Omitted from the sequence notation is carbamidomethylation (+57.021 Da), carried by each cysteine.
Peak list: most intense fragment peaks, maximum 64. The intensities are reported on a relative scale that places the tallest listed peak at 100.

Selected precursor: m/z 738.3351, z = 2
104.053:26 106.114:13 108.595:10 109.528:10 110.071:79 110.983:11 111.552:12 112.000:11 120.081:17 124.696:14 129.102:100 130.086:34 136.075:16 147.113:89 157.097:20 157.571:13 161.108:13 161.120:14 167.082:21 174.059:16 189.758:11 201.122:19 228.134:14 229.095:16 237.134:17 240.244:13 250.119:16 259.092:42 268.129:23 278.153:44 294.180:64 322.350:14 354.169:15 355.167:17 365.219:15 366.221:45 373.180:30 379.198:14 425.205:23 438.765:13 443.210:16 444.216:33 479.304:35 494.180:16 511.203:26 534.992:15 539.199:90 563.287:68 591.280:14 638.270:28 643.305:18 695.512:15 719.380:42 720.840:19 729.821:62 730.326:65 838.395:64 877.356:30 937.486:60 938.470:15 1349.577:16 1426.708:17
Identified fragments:
147.113 y1
278.153 y2
379.198 y3
563.287 y5
838.395 y8
174.059 b1
539.199 b4
638.270 b5
129.102 y1-H2O
130.086 y1-NH3
643.305 y12-NH3++
729.821 precursor-NH3++
104.053 M immonium
110.071 H immonium
730.326 precursor-NH3++ M+1
ID: (+42.01)-MNNHVSSTPSTMK (99%)
Modifications: acetylation on the N-terminus; Formula: C59H98N18O22S2; Mass error: +0.8 ppm; Cleavages seen: 7 of 12; From protein: Fatty acid CoA ligase Acsl3 (Acsl3, Q9CZW4); Protein positions: 1-13; Organism: Mus musculus; Neutral mass: 1474.656 Da; Order not fixed by the main ion series: N2-H4, S6-T8, P9-S10

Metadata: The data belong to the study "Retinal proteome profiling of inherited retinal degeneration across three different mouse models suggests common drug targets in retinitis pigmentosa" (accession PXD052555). Sample species: Mus musculus. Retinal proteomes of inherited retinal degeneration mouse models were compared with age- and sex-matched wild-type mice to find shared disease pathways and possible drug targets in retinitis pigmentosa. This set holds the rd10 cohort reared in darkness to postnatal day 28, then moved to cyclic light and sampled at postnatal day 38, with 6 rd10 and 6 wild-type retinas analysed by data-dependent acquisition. Sample details: material: retina; genotype: wild type; health: healthy; time: postnatal day 38; setting: dark rearing to postnatal day 28, then cyclic light rearing for 9 days; sex: female. enzyme=trypsin. Which instrument and fragmentation? Q Exactive and HCD.